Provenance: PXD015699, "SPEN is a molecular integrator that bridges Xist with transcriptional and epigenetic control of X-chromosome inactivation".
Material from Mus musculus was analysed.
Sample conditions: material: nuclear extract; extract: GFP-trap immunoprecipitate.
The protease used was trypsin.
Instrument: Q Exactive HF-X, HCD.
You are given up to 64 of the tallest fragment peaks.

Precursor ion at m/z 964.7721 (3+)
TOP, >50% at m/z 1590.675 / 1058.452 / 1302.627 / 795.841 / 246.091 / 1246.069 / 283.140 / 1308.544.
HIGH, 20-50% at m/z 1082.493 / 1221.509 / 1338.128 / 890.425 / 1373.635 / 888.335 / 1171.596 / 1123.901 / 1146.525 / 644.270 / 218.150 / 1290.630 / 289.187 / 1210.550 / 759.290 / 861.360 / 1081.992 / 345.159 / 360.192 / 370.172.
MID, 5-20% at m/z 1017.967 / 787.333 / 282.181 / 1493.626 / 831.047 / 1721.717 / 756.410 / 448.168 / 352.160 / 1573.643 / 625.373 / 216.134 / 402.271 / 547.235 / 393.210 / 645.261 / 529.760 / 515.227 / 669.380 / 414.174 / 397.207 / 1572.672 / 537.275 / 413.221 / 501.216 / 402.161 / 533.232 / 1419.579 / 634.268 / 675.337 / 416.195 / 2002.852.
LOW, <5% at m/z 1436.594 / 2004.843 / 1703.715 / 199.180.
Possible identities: {"MNVCVSKQPAIMPGQSYGLEDGSCSYK": "99%"}
Modified residues: none | Formula: C122H194N32O41S4 | Precursor mass error: -0.6 ppm | Source protein: Heterogeneous nuclear ribonucleoprotein L (Hnrnpl, Q8R081) | Order not shown by the fragments: M1-N2, K7-Q8, P9-A10, G22-C24, S25-K27
Labelled peaks:
  1590.68 y_15
  1058.45 y_10
  1302.63 b_12
  795.84 y_15 2+
  246.09 b_2
  283.14 int. PGQ
  1308.54 y_12
  1221.51 y_11
  890.43 b_8
  888.34 y_8
  1171.60 b_11
  644.27 y_6
  759.29 y_7
  861.36 y_16 2+
  345.16 b_3
  370.17 int. PGQS
  787.33 y_15-NH3 2+
  282.18 int. PAI
  1493.63 y_14
  1721.72 y_16
  448.17 b_4
  1573.64 y_15-NH3
  216.13 int. SK
  547.24 b_5
  529.76 b_10 2+
  397.21 y_3
  1572.67 y_15-H2O
  413.22 int. PAIM
  501.22 y_9 2+
  533.23 int. PGQSY
  1419.58 y_13-NH3
  634.27 b_6
  416.20 int. NVCV
  1436.59 y_13
  1703.72 y_16-H2O